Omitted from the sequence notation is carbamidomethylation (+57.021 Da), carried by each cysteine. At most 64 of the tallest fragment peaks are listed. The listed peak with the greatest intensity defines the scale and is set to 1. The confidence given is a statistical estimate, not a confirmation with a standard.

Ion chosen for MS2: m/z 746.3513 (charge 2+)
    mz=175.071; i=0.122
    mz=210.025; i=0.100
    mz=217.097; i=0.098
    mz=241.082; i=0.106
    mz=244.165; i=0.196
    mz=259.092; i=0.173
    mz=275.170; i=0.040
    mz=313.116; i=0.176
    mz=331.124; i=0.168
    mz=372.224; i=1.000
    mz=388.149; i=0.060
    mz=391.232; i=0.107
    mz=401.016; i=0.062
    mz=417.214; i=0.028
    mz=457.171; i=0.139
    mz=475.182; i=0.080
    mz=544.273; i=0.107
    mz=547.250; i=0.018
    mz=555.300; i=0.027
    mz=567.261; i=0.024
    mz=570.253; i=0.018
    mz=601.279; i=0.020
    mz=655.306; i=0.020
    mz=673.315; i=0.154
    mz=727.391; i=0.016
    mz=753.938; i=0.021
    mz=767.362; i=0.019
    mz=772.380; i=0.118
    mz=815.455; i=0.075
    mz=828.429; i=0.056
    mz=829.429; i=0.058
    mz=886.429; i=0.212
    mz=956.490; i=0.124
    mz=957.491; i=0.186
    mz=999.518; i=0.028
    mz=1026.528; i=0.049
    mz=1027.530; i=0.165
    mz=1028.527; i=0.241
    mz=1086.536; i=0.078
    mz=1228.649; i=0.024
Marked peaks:
* 275.170 = y3 +GAK
* 372.224 = y4 +P
* 544.273 = y6 +GD
* 673.315 = y7 +E
* 772.380 = y8 +V
* 886.429 = y9 +N
* 999.518 = y10 +L
* 1086.536 = y11 +S
* 259.092 = b2 +EE
* 655.306 = y7-H2O
* 241.082 = b2-H2O
* 388.149 = b3-H2O
* 475.182 = b4-H2O
Leading candidate: EEFSLNVEGDPGAK, 0.99
Modifications: none; Error: -0.6 ppm; Matched intensity: 48%; Cleavages seen: 9 of 13; Protein match: Complement C3 (LOC106569365, A0A1S3LZ12); Protein positions: 569-582; Precursor neutral mass: 1490.688 Da; Residues whose order the peaks leave open: G9-D10, G12-K14

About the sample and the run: Species: Salmo salar. Sample conditions: material: blood plasma. Protein digestion was performed with trypsin. Mass spectrometer used: Q Exactive.